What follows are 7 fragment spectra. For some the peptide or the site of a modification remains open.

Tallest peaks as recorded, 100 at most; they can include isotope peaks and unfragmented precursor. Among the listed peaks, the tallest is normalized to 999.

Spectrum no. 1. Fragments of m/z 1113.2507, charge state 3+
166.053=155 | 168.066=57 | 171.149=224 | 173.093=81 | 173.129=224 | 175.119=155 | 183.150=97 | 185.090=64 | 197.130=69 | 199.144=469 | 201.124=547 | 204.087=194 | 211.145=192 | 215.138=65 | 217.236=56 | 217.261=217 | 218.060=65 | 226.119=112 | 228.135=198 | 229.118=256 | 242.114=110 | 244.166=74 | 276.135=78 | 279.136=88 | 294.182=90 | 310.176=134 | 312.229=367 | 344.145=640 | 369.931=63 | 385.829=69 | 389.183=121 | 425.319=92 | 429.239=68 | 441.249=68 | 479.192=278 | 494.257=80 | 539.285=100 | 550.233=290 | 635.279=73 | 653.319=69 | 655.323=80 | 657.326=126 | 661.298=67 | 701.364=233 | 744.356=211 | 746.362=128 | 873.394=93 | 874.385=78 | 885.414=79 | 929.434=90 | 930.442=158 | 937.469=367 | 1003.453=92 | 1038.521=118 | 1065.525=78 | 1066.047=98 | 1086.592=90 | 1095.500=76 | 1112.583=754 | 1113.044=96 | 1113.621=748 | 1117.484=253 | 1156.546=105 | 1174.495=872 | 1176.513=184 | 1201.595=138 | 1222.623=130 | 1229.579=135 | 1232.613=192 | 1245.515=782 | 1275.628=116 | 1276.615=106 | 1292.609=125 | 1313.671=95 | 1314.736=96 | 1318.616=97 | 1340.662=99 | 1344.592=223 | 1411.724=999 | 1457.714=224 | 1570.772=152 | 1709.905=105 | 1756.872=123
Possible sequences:
1) VVLLSFQSGYIFVQ(deam)TDKPIYTPSSTVQYR (confidence 0.75)
2) VVLLSFQSGYIFVQTDKPIYTPSSTVQYR picked at isotope +1 (confidence 0.05)
3) VVLLSFQ(deam)SGYIFVQTDKPIYTPSSTVQYR (confidence 0.05)
The 1 Da shift has two readings: isotope or deamidation.
Source protein: Complement C3a.1 precursor (c3a.1, A0A8M1P7C1)
Location: 120-148
Taxon: Danio rerio
Annotation for the leading candidate: y(12) = 1411.72, b(2) = 199.14, b(3) = 312.23, y(8) = 937.47, a(2) = 171.15, y(21)++ = 1232.61, y(1) = 175.12, y(10) = 1201.60, y(9) = 1038.52, y(18)++ = 1066.05, b(4) = 425.32

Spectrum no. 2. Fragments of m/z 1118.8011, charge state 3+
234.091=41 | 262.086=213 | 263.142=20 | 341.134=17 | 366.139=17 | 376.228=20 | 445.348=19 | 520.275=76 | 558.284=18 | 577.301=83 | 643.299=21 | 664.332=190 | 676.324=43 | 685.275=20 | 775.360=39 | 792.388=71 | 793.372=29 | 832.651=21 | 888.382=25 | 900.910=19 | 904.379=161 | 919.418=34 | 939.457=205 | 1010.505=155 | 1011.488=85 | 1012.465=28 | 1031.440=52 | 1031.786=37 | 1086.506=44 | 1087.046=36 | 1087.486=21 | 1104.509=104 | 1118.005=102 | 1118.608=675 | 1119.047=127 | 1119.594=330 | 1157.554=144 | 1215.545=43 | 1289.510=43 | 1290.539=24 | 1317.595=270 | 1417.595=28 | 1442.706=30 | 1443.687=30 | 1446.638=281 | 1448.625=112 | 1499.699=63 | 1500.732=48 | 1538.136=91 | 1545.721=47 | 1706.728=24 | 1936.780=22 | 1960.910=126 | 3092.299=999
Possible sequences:
1) TC(cam)PTC(cam)QRPC(cam)QQSGSC(cam)VEC(cam)FAFQSGPFEK picked at isotope +1 (confidence 0.99)
Chemical formula: C138H209N41O47S5
Source protein: Integrin beta (itgb2, E7FCN5)
Location: 611-638
Taxon: Danio rerio
Annotation: y(26) = 3092.30, y(12) = 1446.64, y(11) = 1317.60, b(2) = 262.09, y(8) = 939.46, y(6) = 664.33, b(7) = 904.38, y(9) = 1010.51, y(10) = 1157.55, y(26)-NH3++ = 1538.14, y(5) = 577.30, y(4) = 520.28, y(7) = 792.39, y(26)+++ = 1031.44, y(13) = 1545.72, b(10) = 1289.51, a(2) = 234.09, y(7)-NH3 = 775.36, b(11) = 1417.60, y(15)-NH3++ = 888.38, internal PTC(cam)QR = 643.30, b(3)-H2O = 341.13

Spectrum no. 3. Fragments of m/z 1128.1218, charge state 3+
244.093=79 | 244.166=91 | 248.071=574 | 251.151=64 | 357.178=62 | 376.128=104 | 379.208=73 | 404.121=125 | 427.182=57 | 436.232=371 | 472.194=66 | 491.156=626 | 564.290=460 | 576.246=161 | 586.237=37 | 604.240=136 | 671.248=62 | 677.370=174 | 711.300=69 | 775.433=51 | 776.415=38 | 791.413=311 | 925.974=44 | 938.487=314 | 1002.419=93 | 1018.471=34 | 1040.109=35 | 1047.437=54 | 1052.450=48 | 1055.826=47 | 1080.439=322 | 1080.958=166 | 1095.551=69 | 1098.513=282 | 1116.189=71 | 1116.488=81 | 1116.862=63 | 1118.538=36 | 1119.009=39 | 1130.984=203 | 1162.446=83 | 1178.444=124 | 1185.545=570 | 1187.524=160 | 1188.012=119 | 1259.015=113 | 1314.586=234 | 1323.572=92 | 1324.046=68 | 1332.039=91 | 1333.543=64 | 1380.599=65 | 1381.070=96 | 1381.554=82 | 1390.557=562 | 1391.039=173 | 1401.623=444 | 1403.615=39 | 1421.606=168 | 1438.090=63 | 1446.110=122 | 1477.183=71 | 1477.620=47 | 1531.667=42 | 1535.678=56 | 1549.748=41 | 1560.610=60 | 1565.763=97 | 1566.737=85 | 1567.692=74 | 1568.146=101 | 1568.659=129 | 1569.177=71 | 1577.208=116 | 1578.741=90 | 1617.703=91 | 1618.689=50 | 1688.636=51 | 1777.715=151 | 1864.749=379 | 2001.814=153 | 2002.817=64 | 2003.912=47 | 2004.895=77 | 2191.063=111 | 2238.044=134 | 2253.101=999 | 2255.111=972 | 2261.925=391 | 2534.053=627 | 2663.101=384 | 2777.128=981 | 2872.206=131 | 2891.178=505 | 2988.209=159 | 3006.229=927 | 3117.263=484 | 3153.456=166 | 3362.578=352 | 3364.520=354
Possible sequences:
1) SC(cam)QDIDEC(cam)LTGTHSC(cam)SESESC(cam)FNIQGGFR picked at isotope +1 (confidence 0.99)
Chemical formula: C134H205N41O54S4
Source protein: Fibulin-1 (fbln1, O42182)
Location: 497-525
Taxon: Danio rerio
Annotation: y(26) = 3006.23, y(22) = 2534.05, b(4) = 491.16, b(2) = 248.07, y(10) = 1185.55, y(25) = 2891.18, y(27)-NH3 = 3117.26, y(5) = 564.29, y(12) = 1401.62, y(23) = 2663.10, y(16) = 1864.75, y(4) = 436.23, y(19)++ = 1080.44, y(8) = 938.49, y(7) = 791.41, y(9) = 1098.51, y(11) = 1314.59, y(20)++ = 1130.98, y(6) = 677.37, a(5) = 576.25, y(21)++ = 1187.52, y(26)-H2O = 2988.21, y(17) = 2001.81, y(15) = 1777.72, b(5) = 604.24, internal C(cam)QD = 404.12, y(25)++ = 1446.11, y(22)-NH3++ = 1259.02, b(3) = 376.13, y(24)-NH3++ = 1381.07, y(14) = 1617.70, y(23)++ = 1332.04, internal QD = 244.09, y(3) = 379.21, y(17) 13C = 2002.82, internal QDI = 357.18, b(5)-H2O = 586.24

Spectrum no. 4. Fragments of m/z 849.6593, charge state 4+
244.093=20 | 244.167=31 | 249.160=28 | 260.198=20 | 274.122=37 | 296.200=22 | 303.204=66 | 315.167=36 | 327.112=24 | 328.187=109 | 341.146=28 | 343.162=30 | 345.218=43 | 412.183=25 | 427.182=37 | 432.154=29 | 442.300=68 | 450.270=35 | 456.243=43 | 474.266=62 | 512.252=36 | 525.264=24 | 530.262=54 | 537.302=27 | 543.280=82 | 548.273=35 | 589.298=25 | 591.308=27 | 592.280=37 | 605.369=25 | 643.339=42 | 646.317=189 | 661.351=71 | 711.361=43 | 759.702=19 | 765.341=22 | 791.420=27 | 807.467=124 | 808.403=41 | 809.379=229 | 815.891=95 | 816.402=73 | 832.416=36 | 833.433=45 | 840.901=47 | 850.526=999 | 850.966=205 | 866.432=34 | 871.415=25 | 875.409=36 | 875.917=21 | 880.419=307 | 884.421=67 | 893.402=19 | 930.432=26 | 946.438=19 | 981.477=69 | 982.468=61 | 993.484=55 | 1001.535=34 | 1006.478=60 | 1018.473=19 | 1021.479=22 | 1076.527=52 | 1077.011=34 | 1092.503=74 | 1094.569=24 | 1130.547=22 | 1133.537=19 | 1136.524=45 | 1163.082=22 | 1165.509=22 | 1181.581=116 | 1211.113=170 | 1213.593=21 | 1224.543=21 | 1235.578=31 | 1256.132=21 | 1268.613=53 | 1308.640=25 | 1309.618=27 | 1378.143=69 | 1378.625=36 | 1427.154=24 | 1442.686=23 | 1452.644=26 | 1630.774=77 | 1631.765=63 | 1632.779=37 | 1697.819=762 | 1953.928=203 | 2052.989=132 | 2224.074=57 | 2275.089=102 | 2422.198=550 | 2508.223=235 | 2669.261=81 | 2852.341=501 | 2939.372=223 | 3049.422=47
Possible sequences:
1) IDVQSPSC(cam)SPTAVVWHPQHSSTIAYGDELGR picked at isotope +1 (confidence 0.99)
Chemical formula: C147H224N42O49S
Source protein: Methylosome protein WDR77 (wdr77, Q7SZR9)
Location: 196-226
Taxon: Danio rerio
Annotation: precursor++ = 1697.82, y(26) = 2852.34, y(8) = 880.42, y(23) = 2508.22, y(7) = 809.38, y(27) = 2939.37, y(17) = 1953.93, y(6) = 646.32, y(22)++ = 1211.11, y(18) = 2052.99, y(11) = 1181.58, b(3) = 328.19, y(15)++ = 815.89, b(5) = 543.28, y(15) = 1630.77, y(25)++ = 1378.14, y(16)++ = 884.42, y(15) 13C = 1631.77, y(4) = 474.27, y(9) = 993.48, y(12) = 1268.61, y(19)++ = 1076.53, y(28)-H2O = 3049.42, b(4) = 456.24, y(3) = 345.22, y(15) 13C2 = 1632.78, internal VQS = 315.17, y(16)-H2O++ = 875.41, internal DVQ = 343.16, internal SPSC(cam) = 432.15, b(27)-NH3++ = 1452.64, y(5) = 589.30, b(5)-H2O = 525.26, y(10) = 1094.57, y(16)-H2O++ 13C = 875.92, y(18)-NH3++ = 1018.47

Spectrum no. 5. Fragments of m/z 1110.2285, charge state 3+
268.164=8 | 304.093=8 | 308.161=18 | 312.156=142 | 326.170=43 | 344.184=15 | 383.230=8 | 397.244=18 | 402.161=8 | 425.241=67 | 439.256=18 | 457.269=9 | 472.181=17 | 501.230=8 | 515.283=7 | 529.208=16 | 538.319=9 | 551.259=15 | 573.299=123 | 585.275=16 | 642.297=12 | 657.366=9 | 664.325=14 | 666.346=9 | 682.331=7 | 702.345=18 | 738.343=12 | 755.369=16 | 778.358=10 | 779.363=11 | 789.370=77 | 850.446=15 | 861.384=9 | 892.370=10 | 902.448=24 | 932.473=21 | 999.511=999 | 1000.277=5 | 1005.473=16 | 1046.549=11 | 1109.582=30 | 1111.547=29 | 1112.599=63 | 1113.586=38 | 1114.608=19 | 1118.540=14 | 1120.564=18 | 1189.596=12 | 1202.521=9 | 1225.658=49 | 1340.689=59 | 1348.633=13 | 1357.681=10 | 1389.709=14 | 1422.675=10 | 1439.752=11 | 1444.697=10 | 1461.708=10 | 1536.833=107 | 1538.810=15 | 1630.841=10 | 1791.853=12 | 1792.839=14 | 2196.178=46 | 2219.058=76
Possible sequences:
1) ELTLPAATAYSDDLLGC(cam)PVDLLPISEPATER picked at isotope +1 (confidence 0.90)
Chemical formula: C146H235N35O51S
Source protein: Uncharacterized protein prr36b (prr36b, A0AC58J0A9)
Location: 1378-1408
Taxon: Danio rerio
Annotation: y(9) = 999.51, internal PVD = 312.16, y(5) = 573.30, y(14) = 1536.83, y(7) = 789.37, internal PVDL = 425.24, y(10) = 1112.60, y(12) = 1340.69, y(11) = 1225.66, b(3)-H2O = 326.17, y(8) = 902.45, y(6) = 702.35, b(4)-H2O = 439.26, b(3) = 344.18, b(13) = 1348.63, b(17) = 1791.85, y(13) = 1439.75, b(14) = 1461.71, b(4) = 457.27, internal TLPA = 383.23

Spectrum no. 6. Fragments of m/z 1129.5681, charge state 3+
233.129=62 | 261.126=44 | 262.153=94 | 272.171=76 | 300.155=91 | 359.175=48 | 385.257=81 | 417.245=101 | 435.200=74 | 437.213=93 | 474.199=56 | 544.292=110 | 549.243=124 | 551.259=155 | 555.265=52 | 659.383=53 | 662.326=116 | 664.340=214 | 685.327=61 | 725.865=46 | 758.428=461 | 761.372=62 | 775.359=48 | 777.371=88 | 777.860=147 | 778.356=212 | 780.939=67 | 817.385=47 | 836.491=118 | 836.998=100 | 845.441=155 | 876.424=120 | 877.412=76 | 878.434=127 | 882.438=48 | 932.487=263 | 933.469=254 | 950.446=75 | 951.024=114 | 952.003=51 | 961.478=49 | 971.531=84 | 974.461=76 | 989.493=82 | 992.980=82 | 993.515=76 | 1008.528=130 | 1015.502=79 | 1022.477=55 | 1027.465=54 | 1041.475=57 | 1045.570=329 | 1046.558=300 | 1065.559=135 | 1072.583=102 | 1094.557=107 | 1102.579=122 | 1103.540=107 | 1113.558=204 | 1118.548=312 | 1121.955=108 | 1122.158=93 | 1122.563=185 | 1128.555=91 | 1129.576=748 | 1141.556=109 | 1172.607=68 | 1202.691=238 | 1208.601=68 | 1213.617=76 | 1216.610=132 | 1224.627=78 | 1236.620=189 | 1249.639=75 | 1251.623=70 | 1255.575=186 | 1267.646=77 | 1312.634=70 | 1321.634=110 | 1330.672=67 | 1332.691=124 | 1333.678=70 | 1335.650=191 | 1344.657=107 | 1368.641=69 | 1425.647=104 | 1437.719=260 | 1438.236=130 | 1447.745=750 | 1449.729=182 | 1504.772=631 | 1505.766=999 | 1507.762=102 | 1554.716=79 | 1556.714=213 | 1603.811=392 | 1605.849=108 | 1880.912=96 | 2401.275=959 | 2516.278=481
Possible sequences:
1) VTFHPSENDIDLGELLVGPYDNTVVLEELR picked at isotope +3 (confidence 0.90)
Chemical formula: C151H235N37O51
Source protein: Collagen alpha-1(XII) chain (col12a1b, A0A8M6YUY1)
Location: 1119-1148
Taxon: Danio rerio
Annotation: y(13) 13C = 1505.77, y(12) = 1447.75, y(13) = 1504.77, y(6) = 758.43, y(14) = 1603.81, b(14)++ 13C = 778.36, b(11) = 1255.58, precursor-H2O+++ = 1122.56, b(14)++ = 777.86, y(18)++ = 1008.53, y(11)-H2O = 1332.69, b(13) = 1425.65, y(9) = 1072.58, y(3) = 417.25, internal LGE = 300.16, y(17)-NH3++ = 971.53, b(14) = 1554.72, y(11)-NH3 = 1333.68, b(12) = 1368.64, b(9) = 1027.47, y(5) = 659.38, b(16)-NH3++ = 882.44

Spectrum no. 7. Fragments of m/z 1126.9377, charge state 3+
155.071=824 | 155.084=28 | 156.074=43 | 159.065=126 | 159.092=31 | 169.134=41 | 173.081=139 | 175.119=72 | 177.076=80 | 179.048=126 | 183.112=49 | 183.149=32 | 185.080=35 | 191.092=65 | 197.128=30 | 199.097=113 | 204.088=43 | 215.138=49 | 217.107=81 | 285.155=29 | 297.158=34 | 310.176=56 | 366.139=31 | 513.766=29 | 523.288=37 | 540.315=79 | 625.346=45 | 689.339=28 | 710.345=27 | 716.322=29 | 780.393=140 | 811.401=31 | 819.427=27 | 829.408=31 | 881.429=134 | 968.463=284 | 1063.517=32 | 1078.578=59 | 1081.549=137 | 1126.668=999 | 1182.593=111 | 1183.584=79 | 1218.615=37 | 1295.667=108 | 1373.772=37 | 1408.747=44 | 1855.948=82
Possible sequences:
1) AALGNITLTWELLDENTLLITLSTADNVAYK picked at isotope +2 (confidence 0.85)
Chemical formula: C152H246N36O50
Source protein: Fatty acid binding protein 1-B.1 (fabp1b.2, A0A0R4IRM6)
Location: 91-121
Taxon: Danio rerio
Annotation: y(9) = 968.46, y(7) = 780.39, y(10) = 1081.55, y(8) = 881.43, y(11) = 1182.59, y(12) = 1295.67, b(17) = 1855.95, b(6) = 540.32, y(2) = 310.18, y(13) = 1408.75, b(6)-NH3 = 523.29, y(10)-H2O = 1063.52, imm. W = 159.09, internal LGN = 285.16

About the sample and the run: Sample origin: Danio rerio. Proteolysis: trypsin. Measurements were performed with Q Exactive HF as the instrument. Peaks come from MaxQuant's processed lists, in which most multiply charged fragments are given as 1+.